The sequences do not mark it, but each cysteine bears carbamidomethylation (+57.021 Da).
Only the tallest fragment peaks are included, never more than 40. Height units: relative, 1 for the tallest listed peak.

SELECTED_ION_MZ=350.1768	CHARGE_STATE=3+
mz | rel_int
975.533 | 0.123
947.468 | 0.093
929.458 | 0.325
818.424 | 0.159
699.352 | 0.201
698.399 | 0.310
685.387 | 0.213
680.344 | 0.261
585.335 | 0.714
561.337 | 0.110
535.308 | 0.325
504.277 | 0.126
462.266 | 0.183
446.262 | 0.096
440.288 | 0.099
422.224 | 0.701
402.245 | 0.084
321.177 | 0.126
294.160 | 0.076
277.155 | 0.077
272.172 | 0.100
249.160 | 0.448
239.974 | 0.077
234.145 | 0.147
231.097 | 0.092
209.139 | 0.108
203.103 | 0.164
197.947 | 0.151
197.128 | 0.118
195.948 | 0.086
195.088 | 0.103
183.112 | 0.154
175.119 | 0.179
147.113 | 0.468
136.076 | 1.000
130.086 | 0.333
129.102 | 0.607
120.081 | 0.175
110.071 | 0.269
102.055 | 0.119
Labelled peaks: 102.055 -> imm(E) | 129.102 -> y1-H2O | 130.086 -> y1-NH3 | 147.113 -> y1 | 203.103 -> a2 | 231.097 -> b2 | 446.262 -> y4 | 685.387 -> y6-H2O | 818.424 -> y7 | 929.458 -> y8-H2O | 947.468 -> y8
Call: TEDEKDAIK
Confidence: high
Could also be: -
Mods: none
Formula: C43H73N11O19
Cleavages seen: 4 of 8
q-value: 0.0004
Order taken from the database: D3-K5, D6-I8

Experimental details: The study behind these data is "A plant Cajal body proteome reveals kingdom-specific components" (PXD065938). The sample originates from Nicotiana benthamiana. The sample: material: leaf nuclear fractions and isolated Cajal bodies; extract: fluorescence-activated sorted nuclei and particles, crosslink reversed; method: label-free, Orbitrap Exploris 480, top20 HCD; pooled peak list. The proteins underwent trypsin digestion. Note that fragments of known charge are reported as if singly charged.